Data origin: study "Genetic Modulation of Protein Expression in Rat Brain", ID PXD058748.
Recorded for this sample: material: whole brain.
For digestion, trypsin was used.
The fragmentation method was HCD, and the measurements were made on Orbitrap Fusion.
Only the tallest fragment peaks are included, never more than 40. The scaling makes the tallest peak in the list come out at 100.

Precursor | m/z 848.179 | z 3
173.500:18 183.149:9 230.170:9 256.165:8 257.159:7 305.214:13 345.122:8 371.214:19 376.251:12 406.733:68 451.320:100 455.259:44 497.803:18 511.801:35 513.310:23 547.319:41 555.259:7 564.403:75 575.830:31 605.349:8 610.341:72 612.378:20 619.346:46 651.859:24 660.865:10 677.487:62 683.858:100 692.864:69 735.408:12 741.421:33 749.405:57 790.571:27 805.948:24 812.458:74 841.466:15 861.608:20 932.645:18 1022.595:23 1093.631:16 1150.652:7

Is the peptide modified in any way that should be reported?
Yes. To report: a TMTpro tag on the N-terminus, oxidation on M11 and a TMTpro tag on K19.

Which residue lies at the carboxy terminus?
Lysine (K).

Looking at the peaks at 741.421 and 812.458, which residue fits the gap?
A gap of 71.037 fits alanine (A), residue mass 71.037.

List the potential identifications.
[+304.2071]-AHVEAPIAGSM[+15.9949]ILAAILLK[+304.2071] 0.99

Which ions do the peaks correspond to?
int LAA 256.17 | b2^2 257.16 | whole tag 305.21 | b4^2 371.21 | b1 376.25 | b5^2 406.73 | y1 451.32 | b6^2 455.26 | b7^2 511.80 | b2 513.31 | b8^2 547.32 | y2 564.40 | b9^2 575.83 | b10-H2O^2 610.34 | b3 612.38 | b10^2 619.35 | y3 677.49 | b11-H2O^2 683.86 | b11^2 692.86 | b4 741.42 | b12^2 749.41 | y4 790.57 | b13^2 805.95 | b5 812.46 | b14^2 841.47 | y5 861.61 | y6 932.65 | b7 1022.60 | b8 1093.63 | b9 1150.65

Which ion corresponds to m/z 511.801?
For m/z 511.801, the assignment is b7^2: the first 7 residues (AHVEAPI), charge 2+.